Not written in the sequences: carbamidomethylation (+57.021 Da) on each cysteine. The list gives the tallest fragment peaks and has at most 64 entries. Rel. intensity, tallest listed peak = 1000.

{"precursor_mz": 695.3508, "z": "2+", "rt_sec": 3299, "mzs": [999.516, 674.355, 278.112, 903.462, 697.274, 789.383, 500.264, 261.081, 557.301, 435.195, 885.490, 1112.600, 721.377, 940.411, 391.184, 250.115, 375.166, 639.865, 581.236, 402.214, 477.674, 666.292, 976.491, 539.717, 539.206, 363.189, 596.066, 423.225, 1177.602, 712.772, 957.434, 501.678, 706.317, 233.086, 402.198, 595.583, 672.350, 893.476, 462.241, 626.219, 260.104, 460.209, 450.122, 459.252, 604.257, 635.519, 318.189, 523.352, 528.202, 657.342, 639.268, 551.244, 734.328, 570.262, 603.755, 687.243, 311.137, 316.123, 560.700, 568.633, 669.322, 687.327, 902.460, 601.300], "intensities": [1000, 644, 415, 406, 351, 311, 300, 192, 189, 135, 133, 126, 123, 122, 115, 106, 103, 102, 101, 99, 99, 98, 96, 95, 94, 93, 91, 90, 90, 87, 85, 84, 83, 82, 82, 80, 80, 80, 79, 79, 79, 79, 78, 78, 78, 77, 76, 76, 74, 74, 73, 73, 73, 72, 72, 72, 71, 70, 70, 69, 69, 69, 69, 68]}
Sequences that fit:
1. YNLPLDPASPFR (strong, 90%)
PTMs: none | Error: -15.7 ppm | Share of listed intensity explained: 37% | Cleavages seen: 5 of 11 | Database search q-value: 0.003 | Peptide ends: one end was not made by the enzyme | Order not fixed by the main ion series: Y1-N2, P7-R12
Fragment matches:
674.355: y6
789.383: y7
902.460: y8
999.516: y9
500.264: y9²⁺
1112.600: y10
278.112: b2
402.214: y3-NH3
260.104: b2-H2O
250.115: a2

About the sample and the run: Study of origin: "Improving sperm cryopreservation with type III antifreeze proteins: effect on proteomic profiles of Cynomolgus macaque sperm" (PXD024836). Sample conditions: organism: Macaca fascicularis; material: sperm. The peptides come from proteins digested with trypsin. Measured on timsTOF Pro.